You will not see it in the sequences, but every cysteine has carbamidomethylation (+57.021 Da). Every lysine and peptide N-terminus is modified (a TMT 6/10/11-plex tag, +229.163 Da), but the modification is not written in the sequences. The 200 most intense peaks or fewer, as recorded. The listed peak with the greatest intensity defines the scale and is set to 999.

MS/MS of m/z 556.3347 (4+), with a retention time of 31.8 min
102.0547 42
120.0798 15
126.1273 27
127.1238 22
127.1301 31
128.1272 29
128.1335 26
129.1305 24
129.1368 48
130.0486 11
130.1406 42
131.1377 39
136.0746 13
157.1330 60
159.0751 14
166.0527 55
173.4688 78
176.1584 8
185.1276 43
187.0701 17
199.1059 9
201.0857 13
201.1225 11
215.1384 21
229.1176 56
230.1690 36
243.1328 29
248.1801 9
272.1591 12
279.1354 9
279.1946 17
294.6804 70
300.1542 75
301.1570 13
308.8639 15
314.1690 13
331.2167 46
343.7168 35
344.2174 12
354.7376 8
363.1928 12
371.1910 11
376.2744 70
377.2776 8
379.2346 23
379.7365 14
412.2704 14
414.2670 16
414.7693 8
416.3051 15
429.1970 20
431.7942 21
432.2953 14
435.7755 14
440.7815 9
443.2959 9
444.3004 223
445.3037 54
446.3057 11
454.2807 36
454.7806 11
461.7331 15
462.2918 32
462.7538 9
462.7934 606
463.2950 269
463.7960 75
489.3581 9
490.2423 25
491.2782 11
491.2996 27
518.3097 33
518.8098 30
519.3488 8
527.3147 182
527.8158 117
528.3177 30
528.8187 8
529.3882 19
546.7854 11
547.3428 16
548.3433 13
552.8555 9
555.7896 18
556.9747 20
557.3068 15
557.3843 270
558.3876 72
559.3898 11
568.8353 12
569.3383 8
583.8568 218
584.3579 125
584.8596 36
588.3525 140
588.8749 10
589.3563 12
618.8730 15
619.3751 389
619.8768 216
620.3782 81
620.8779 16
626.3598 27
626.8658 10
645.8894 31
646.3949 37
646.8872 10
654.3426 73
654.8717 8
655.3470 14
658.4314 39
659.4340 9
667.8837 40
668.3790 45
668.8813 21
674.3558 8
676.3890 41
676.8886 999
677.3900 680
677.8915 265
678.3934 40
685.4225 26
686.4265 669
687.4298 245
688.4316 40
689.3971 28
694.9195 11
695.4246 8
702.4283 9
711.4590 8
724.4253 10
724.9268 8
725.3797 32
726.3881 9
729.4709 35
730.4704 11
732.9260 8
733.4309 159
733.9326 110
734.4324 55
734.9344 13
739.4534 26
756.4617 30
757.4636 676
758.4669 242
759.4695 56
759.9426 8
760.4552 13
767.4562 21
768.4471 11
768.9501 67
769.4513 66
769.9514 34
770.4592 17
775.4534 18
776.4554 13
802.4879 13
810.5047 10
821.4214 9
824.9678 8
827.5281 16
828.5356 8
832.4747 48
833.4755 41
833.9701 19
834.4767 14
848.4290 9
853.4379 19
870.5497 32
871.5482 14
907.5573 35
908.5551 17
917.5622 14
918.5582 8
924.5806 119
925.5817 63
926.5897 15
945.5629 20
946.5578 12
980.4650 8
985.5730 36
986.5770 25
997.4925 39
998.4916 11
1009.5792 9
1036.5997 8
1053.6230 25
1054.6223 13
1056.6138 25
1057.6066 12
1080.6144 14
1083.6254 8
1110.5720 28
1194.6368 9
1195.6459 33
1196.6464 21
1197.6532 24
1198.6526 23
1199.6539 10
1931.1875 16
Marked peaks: 827.5281 (y5); 414.2670 (y5++); 924.5806 (y6); 462.7934 (y6++); 308.8639 (y6+++); 1053.6230 (y7); 527.3147 (y7++); 583.8568 (y8++); 619.3751 (y9++); 676.8886 (y10++); 733.4309 (y11++); 768.9501 (y12++); 331.2167 (b1); 444.3004 (b2); 686.4265 (b4); 757.4636 (b5); 870.5497 (b6); 985.5730 (b7); 1056.6138 (b8); 102.0547 (y1-H2O); 199.1059 (y2-H2O); 810.5047 (y5-NH3); 907.5573 (y6-NH3); 454.2807 (y6-NH3++); 1036.5997 (y7-NH3); 518.3097 (y7-H2O++); 667.8837 (y10-H2O++); 668.3790 (y10-NH3++); 724.4253 (y11-H2O++); 759.9426 (y12-H2O++); 739.4534 (b5-H2O); 416.3051 (a2); 529.3882 (a3); 658.4314 (a4); 729.4709 (a5); 157.1330 (internal AI-CO); 159.0751 (internal DA-CO); 185.1276 (internal AI); 187.0701 (internal DA); 201.0857 (internal EA); 201.1225 (internal ID-CO); 215.1384 (internal LE-CO); 229.1176 (internal ID); 243.1328 (internal LE); 300.1542 (internal AID); 314.1690 (internal LEA); 371.1910 (internal AIDA); 429.1970 (internal EAID); 230.1690 (intact tag); 126.1273 (reporter); 127.1238 (reporter); 127.1301 (reporter); 128.1272 (reporter); 128.1335 (reporter); 129.1305 (reporter); 129.1368 (reporter); 130.1406 (reporter); 131.1377 (reporter); 301.1570 (internal AID isotope); 414.7693 (y5++ isotope); 445.3037 (b2 isotope); 446.3057 (b2 2nd isotope); 454.7806 (y6-NH3++ isotope); 463.2950 (y6++ isotope); 463.7960 (y6++ 2nd isotope); 518.8098 (y7-H2O++ isotope); 527.8158 (y7++ isotope); 528.3177 (y7++ 2nd isotope); 528.8187 (y7++ 3rd isotope); 584.3579 (y8++ isotope); 584.8596 (y8++ 2nd isotope); 619.8768 (y9++ isotope); 620.3782 (y9++ 2nd isotope); 620.8779 (y9++ 3rd isotope); 659.4340 (a4 isotope); 668.8813 (y10-NH3++ isotope); 677.3900 (y10++ isotope); 677.8915 (y10++ 2nd isotope); 678.3934 (y10++ 3rd isotope); 687.4298 (b4 isotope); 688.4316 (b4 2nd isotope); 724.9268 (y11-H2O++ isotope); 730.4704 (a5 isotope); 733.9326 (y11++ isotope); 734.4324 (y11++ 2nd isotope); 734.9344 (y11++ 3rd isotope); 758.4669 (b5 isotope); 759.4695 (b5 2nd isotope); 769.4513 (y12++ isotope); 769.9514 (y12++ 2nd isotope); 770.4592 (y12++ 3rd isotope); 828.5356 (y5 isotope); 871.5482 (b6 isotope); 908.5551 (y6-NH3 isotope); 925.5817 (y6 isotope); 926.5897 (y6 2nd isotope); 986.5770 (b7 isotope); 1054.6223 (y7 isotope)
Rank 1: TLLEAIDAIEPPKRPT
Confidence in the match: 99%
Matched intensity: 79%
Bonds covered: 10 of 15
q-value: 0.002
Protein match: Elongation factor 1-alpha (CTHT_0012210, G0S136)
Position in protein: 226-241
Taxon: Chaetomium thermophilum
Termini: one end was not made by the enzyme

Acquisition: The specimen is from Thermochaetoides thermophila. Recorded for this sample: strain: CGMCC 3.17990; material: mycelium; medium: CCM medium; time: 3 days growth; temperature: 30, 50 and 55 °C mixed in one TMT set; fraction: 10. For digestion, trypsin was used. Spectra were recorded on Q Exactive Plus using HCD fragmentation.